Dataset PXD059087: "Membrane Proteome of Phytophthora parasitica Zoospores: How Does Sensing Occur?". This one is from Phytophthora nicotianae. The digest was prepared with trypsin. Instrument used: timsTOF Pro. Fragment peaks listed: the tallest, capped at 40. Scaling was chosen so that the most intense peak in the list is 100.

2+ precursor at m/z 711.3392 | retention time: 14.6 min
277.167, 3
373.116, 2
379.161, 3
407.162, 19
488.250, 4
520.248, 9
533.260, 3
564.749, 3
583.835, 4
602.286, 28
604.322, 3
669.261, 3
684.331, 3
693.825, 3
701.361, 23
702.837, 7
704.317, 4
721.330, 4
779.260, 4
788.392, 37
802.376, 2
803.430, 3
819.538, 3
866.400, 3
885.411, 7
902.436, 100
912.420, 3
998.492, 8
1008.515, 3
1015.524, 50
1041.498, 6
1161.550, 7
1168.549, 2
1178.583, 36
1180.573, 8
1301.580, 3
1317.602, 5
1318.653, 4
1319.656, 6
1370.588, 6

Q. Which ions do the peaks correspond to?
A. 379.16 = a(3), 407.16 = b(3), 488.25 = y(4), 520.25 = b(4), 602.29 = y(5), 684.33 = y(6)-NH3, 701.36 = y(6), 702.84 = prec-NH3²⁺, 788.39 = y(7), 802.38 = b(7)-H2O, 885.41 = y(8)-NH3, 902.44 = y(8), 998.49 = y(9)-NH3, 1015.52 = y(9), 1161.55 = y(10)-NH3, 1178.58 = y(10)

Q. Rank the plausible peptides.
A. NEYLNSVNSEPR (high, 99%)

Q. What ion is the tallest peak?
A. The ion y(8) gives the peak at m/z 902.436; it corresponds to the last 8 residues (NSVNSEPR), charge 1+.

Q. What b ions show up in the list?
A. b3 and b4.

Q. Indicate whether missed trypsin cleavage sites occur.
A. None present.

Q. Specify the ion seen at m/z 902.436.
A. At m/z 902.436: y(8), corresponding to the last 8 residues (NSVNSEPR), charge 1+.